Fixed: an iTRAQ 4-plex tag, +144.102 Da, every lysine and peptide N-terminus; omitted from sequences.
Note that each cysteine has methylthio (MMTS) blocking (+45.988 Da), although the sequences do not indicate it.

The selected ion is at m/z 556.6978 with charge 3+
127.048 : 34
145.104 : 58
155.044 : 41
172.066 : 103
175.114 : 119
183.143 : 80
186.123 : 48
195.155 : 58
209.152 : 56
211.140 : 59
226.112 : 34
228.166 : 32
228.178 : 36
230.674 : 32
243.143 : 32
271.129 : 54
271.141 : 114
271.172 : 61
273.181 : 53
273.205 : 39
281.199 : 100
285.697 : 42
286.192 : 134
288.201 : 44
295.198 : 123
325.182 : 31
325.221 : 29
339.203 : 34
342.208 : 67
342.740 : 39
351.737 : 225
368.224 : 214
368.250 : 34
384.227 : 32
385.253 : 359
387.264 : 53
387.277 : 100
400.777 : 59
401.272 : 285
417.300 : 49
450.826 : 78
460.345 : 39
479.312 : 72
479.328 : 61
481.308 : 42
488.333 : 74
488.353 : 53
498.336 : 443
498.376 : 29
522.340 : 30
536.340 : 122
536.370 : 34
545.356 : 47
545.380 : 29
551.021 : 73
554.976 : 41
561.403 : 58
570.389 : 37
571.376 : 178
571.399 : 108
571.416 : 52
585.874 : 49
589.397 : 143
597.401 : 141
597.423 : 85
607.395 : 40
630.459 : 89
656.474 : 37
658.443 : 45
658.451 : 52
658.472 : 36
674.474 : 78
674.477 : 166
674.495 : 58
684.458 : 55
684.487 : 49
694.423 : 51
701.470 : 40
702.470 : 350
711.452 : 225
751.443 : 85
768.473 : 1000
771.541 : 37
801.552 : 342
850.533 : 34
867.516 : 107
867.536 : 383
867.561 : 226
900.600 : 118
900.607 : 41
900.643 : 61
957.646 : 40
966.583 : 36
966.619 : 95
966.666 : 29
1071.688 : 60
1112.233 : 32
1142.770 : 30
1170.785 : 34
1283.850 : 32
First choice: KATLVVGNVLPLR
Reliability: almost certain, 99%
Other contenders: n/a
Formula: C71[13C]6H138N20[15N]2O18 | Monoisotopic mass: 1667.0701 Da | Mass error: +0.9 ppm | Matched intensity: 63% | Cleavages seen: 11 of 12 | Order taken from the database: L12-R13
Peak labels: 271.141 = int(VGN), 271.172 = y2-NH3+, 286.192 = b3-H2O++, 288.201 = y2+, 295.198 = b3++, 342.740 = b4-H2O++, 351.737 = b4++, 368.224 = y3-NH3+, 385.253 = y3+, 401.272 = b5++, 417.300 = b1+, 460.345 = a2+, 479.328 = b7++, 481.308 = y4-NH3+, 488.353 = b2+, 498.336 = y4+, 536.340 = b8++, 551.021 = precursor-NH3+++, 561.403 = a3+, 571.376 = b3-H2O+, 585.874 = b9++, 589.397 = b3+, 597.401 = y5+, 674.477 = a4+, 684.458 = b4-H2O+, 694.423 = y6-NH3+, 702.470 = b4+, 711.452 = y6+, 751.443 = y7-NH3+, 768.473 = y7+, 801.552 = b5+, 867.536 = y8+, 900.607 = b6+, 957.646 = b7+, 966.619 = y9+, 1071.688 = b8+, 1283.850 = b10+

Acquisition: Material from Arabidopsis thaliana was analysed. Sample details: material: root; fraction: SCX fraction 48. Digestion enzyme: trypsin. Spectra were acquired on TripleTOF 5600.